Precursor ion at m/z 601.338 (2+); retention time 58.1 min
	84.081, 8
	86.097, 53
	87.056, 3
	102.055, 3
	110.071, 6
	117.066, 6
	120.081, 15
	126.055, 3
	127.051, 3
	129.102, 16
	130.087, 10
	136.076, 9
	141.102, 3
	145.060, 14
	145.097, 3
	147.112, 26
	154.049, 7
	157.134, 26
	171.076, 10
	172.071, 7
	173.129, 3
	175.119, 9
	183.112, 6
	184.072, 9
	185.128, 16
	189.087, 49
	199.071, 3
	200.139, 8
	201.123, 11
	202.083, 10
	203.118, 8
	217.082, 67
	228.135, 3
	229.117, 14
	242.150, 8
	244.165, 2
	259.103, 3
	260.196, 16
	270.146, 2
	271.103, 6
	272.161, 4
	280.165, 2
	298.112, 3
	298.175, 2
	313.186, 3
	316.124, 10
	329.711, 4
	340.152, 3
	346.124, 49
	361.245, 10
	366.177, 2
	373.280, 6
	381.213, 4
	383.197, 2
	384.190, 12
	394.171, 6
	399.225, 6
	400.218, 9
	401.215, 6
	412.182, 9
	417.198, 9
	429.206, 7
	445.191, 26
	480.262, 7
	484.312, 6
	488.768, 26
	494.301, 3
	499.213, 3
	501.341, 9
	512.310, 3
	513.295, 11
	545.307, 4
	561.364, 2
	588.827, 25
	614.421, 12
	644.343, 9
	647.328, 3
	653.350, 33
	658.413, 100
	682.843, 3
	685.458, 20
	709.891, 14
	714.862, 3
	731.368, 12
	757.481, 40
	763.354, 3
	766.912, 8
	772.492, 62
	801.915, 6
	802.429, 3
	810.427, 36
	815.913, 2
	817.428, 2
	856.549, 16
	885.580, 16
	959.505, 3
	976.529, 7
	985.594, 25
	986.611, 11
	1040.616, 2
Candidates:
- SEEVVPSITLK 0.99
Modified residues: none | Chemical formula: C53H92N12O19 | Share of listed intensity explained: 47% | Bond coverage: 8 of 10 | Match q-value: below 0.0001 | Species: Nasonia vitripennis | Observed mass: 1200.661 Da | Order taken from the database: S1-E2, S7-I8
Fragment assignments: y1 (147.112), y2 (260.196), y3 (361.245), y5 (561.364), y6 (658.413), y6++ (329.711), y7 (757.481), y8 (856.549), y9 (985.594), b2 (217.082), b3 (346.124), b4 (445.191), y1-H2O (129.102), y1-NH3 (130.087), b2-H2O (199.071), a2 (189.087), a4 (417.198), internal SI-CO (173.129), internal SI-H2O (183.112), internal SI (201.123), internal EV (229.117), internal PSI-H2O (280.165), internal PSI (298.175), internal PSIT (399.225), internal PSITL (512.310), imm. K-NH3 (84.081), imm. L/I (86.097), imm. E (102.055)
Probably mixed in: GSGNLSAIQIIK (2+, m/z 600.85): b2 (145.060), b3 (202.083), b4 (316.124), y3 (373.280), b5 (429.206), y4 (501.341), y5 (614.421), y6 (685.458), y7 (772.492), y8 (885.580)

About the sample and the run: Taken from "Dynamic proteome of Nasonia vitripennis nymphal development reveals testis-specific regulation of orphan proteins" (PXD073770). The sample was taken from Nasonia vitripennis. Cleavage enzyme: trypsin. Data were collected on Q Exactive HF.